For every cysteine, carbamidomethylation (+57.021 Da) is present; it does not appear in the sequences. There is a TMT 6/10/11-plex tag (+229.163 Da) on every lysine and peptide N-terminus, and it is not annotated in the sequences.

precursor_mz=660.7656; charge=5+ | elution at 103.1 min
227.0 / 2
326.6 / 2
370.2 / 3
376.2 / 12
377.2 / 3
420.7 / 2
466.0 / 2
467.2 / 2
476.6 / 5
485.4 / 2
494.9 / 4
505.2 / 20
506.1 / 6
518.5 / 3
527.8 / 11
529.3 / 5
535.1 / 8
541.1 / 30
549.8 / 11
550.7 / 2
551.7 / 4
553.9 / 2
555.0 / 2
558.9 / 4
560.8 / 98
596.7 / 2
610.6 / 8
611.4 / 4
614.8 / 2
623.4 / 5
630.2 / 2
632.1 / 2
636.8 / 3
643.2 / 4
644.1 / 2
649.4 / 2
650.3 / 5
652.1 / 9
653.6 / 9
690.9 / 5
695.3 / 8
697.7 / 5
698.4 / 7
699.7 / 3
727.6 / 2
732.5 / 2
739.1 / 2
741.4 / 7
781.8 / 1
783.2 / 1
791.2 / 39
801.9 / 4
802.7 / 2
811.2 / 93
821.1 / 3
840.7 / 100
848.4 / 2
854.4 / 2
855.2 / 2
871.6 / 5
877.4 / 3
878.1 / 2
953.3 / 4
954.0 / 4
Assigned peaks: y1 376.2; y2 505.2; y3 652.1; y13 2+ 811.2; b14 2+ 791.2; b15 2+ 840.7; y1 iso1 377.2; y2 iso1 506.1
Call: AALAGGTTMIIDHVVPEPGSSLLTSFEK
ID confidence: 99%
Elemental formula: C142[13C]8H245N33[15N]2O45S
Calculated mass: 3298.7889 Da
Mass error: +0.8 ppm
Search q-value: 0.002
Species: Mus musculus
Observed mass: 3298.792 Da

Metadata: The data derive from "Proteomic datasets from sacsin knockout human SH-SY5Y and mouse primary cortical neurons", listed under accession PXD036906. Species sampled: Mus musculus. Peptides were generated by digestion with trypsin. Fragmentation: CID. The fragment scans are low resolution (about ±0.5 m/z).